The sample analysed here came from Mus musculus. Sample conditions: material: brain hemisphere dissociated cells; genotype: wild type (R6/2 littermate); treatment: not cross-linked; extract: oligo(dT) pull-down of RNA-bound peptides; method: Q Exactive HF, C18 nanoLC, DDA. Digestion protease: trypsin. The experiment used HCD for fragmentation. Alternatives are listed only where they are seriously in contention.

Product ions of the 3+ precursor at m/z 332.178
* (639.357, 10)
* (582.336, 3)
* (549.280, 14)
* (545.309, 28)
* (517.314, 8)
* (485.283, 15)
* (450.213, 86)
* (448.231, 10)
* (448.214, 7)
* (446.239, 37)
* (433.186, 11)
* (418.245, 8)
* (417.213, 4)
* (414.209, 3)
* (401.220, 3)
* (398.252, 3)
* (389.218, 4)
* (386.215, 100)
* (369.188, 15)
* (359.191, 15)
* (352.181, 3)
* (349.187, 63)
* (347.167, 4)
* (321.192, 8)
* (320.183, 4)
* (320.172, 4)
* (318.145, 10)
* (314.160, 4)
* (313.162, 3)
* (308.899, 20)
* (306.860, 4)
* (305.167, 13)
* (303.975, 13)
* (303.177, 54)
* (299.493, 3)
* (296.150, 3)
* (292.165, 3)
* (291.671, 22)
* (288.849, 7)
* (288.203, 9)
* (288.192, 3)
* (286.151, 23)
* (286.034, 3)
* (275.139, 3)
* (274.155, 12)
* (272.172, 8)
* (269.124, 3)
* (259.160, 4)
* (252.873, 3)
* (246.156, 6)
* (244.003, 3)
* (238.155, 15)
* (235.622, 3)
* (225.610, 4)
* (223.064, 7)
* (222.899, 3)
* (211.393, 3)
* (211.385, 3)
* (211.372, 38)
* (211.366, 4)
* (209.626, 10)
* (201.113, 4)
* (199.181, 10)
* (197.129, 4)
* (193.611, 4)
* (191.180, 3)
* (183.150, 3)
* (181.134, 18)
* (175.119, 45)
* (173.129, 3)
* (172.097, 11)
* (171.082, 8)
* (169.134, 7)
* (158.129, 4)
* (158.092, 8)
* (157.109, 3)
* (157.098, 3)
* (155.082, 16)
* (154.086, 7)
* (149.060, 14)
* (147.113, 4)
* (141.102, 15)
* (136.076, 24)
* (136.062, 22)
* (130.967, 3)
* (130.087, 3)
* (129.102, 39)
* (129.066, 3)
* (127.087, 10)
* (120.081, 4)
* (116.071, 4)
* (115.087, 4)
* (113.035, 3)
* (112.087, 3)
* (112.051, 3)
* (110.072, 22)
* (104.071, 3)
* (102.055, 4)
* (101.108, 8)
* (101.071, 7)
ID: KYGPVM(ox)QR - 99%
Mods: oxidation on M6; Formula: C43H71N13O12S; Share of listed intensity explained: 53%; Bonds covered: 6 of 7; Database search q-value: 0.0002; Source protein: Nck-associated protein 1 (Nckap1, P28660); Position in protein: 421-428; Species: Mus musculus; Observed mass: 993.512 Da
Marked peaks: Q immonium (101.07) | a1+ (101.11) | R-NH3 immonium (112.09) | Y immonium (136.08) | y1-H2O+ (157.11) | y1-NH3+ (158.09) | y1+ (175.12) | y3-CH4SO++ (193.61) | y3++ (225.61) | b2-H2O+ (274.16) | b2-NH3+ (275.14) | y2-NH3+ (286.15) | b2+ (292.17) | y2+ (303.18) | internal YGP (318.15) | y6-CH4SO++ (320.18) | a3+ (321.19) | b3+ (349.19) | y6++ (352.18) | y3-CH4SO+ (386.22) | internal YGPV (417.21) | a4+ (418.25) | y3-NH3+ (433.19) | b4+ (446.24) | y3+ (450.21) | y4-CH4SO+ (485.28) | a5+ (517.31) | b5+ (545.31) | y4+ (549.28) | y5-CH4SO+ (582.34) | y6-CH4SO+ (639.36)